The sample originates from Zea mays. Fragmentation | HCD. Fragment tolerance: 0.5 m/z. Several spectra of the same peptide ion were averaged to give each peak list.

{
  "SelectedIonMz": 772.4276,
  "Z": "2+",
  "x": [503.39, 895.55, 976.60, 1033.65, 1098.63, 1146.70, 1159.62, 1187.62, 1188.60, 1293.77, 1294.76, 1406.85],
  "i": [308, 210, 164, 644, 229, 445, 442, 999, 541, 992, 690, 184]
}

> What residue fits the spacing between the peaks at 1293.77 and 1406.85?
Taking the difference yields 113.08, in agreement with leucine or isoleucine (L/I), residue mass 113.08.

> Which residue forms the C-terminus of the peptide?
K, lysine.

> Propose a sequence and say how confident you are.
1. HLFIGSEGSLGVVTK, high

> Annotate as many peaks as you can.
503.39 is y5 | 976.60 is y10 | 1033.65 is y11 | 1098.63 is b11 | 1146.70 is y12 | 1293.77 is y13 | 1294.76 is y13 isotope | 1406.85 is y14

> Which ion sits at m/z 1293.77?
mz=1293.77; ion=y13; description=the last 13 residues (FIGSEGSLGVVTK), charge 1+

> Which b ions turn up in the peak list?
b11.

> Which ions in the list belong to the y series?
y5, y10, y11, y12, y13 and y14.